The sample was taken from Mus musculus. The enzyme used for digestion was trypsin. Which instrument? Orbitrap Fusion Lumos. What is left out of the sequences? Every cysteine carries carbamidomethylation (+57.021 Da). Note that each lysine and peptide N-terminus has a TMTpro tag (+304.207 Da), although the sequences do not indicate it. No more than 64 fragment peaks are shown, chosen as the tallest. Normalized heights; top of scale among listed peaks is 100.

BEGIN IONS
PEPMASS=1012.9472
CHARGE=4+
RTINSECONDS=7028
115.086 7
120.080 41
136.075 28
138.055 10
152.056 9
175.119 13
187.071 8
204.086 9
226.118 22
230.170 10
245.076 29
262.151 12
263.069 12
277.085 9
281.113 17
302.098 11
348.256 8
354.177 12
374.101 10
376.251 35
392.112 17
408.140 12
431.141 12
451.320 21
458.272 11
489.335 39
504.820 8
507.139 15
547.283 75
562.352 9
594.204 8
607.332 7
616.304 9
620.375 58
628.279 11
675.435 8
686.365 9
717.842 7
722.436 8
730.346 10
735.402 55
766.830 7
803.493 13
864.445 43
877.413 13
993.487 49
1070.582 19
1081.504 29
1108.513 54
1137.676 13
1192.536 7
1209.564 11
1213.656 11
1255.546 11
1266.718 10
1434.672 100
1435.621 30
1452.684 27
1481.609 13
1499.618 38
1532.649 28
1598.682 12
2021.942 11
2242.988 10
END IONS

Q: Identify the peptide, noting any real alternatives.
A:
1) ALMDEEDM[Oxidation]EDVVDADEYLIPQQGFFNS[Phospho]PSTSR (0.99)

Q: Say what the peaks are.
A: 120.08 F immonium | 136.08 Y immonium | 175.12 y1 | 187.07 int. DA | 226.12 int. PQ | 245.08 int. DE | 262.15 y2 | 263.07 int. DM[Oxidation] | 277.09 int. M[Oxidation]E | 302.10 int. DAD | 348.26 a1 | 354.18 int. PQQ | 374.10 int. EDM[Oxidation]-H2O | 376.25 b1 | 392.11 int. EDM[Oxidation] | 408.14 int. DEY | 431.14 int. DADE | 489.34 b2 | 507.14 int. DM[Oxidation]ED | 547.28 y5 | 616.30 y6-H3PO4 | 620.38 b3 | 717.84 y13-H3PO4^2 | 730.35 y7-H3PO4 | 735.40 b4 | 766.83 y13^2 | 864.45 b5 | 877.41 y8-H3PO4 | 993.49 b6 | 1081.50 y10-H3PO4 | 1108.51 b7 | 1209.56 y11-H3PO4 | 1255.55 b8 | 1434.67 y13-H3PO4 | 1435.62 b10-CH4SO | 1481.61 b10-H2O | 1499.62 b10 | 1532.65 y13 | 1598.68 b11

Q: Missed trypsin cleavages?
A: None present.

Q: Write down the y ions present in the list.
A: y1, y2, y5 and y13.

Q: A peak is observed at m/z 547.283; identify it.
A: The peak at m/z 547.283 is assigned to y5, which represents the last 5 residues (PSTSR), charge 1+.